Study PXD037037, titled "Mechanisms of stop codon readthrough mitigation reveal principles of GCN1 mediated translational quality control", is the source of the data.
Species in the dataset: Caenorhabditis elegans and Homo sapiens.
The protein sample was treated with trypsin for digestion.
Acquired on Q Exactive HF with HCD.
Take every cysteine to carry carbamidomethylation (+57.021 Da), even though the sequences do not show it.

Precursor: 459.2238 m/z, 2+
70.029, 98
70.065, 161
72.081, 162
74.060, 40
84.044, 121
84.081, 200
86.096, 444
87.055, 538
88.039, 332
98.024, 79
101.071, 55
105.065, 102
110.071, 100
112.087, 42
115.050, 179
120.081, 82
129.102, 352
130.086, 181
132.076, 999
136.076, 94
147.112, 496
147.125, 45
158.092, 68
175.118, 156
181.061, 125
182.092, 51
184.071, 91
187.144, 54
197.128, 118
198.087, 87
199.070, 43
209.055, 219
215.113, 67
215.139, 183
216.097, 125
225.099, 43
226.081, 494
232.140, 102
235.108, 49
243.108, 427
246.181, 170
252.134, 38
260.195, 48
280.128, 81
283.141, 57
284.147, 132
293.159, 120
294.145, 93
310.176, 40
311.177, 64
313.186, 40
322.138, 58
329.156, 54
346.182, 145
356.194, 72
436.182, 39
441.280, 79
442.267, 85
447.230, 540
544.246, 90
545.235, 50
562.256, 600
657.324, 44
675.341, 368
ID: NQLDTNGR - confident, 99%
Modified residues: none
Formula: C35H60N14O15
Monoisotopic mass: 916.4363 Da
Mass error: -3.5 ppm
Backbone bonds with an ion: 6 of 7
Protein: Pericentriolar material 1 protein (PCM1, Q15154)
Residues: 1242-1249
Organism: Homo sapiens
Precursor neutral mass: 916.433 Da
Ion assignments: 74.060: Imm-T, 84.044: Imm-Q-17, 86.096: Imm-L/I, 87.055: a1, 88.039: Imm-D, 101.071: Imm-Q, 112.087: Imm-R-17, 158.092: y1-17, 175.118: y1, 198.087: internal-TN-18, 215.113: a2, 216.097: internal-TN, 225.099: b2-18, 226.081: b2-17, 232.140: y2, 243.108: b2, 329.156: y3-17, 346.182: y3, 356.194: b3, 447.230: y4, 544.246: y5-18, 545.235: y5-17, 562.256: y5, 657.324: y6-18, 675.341: y6